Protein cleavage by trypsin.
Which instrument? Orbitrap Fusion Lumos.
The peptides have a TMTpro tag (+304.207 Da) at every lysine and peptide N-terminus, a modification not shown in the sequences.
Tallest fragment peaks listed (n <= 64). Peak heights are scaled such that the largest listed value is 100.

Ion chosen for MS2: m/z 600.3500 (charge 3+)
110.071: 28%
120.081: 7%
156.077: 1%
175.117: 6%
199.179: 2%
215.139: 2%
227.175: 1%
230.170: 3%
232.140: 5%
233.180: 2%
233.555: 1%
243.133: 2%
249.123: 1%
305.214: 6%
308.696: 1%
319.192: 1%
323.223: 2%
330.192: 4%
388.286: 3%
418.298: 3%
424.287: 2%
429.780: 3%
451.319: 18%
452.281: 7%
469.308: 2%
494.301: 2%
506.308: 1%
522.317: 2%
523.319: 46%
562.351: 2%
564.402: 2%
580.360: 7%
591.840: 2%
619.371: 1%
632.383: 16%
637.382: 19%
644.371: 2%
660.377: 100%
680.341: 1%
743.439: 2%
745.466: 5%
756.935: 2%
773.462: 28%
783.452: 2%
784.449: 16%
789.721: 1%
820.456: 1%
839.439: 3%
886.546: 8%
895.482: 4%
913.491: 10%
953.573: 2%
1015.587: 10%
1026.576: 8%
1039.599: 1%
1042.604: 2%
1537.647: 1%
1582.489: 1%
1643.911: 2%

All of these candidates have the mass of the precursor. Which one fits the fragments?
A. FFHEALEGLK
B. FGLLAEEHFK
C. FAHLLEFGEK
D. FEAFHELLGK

C, peptide FAHLLEFGEK. A count of matched b and y ions gives 3 for A, 2 for B, 13 for C and 2 for D.

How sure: near certain
Identified fragments: immonium H at 110.071 | immonium F at 120.081 | int(LL-28) at 199.179 | int(LE-28) at 215.139 | int(LL) at 227.175 | int(LE) at 243.133 | intact tag at 305.214 | y(3)^2+ at 319.192 | a(1) at 424.287 | y(1) at 451.319 | b(1) at 452.281 | b(2) at 523.319 | y(2)-18 at 562.351 | y(2) at 580.360 | y(3)-18 at 619.371 | a(3) at 632.383 | y(3) at 637.382 | b(3) at 660.377 | a(4) at 745.466 | b(4) at 773.462 | y(4) at 784.449 | b(5) at 886.546 | y(5)-18 at 895.482 | y(5) at 913.491 | b(6) at 1015.587 | y(6) at 1026.576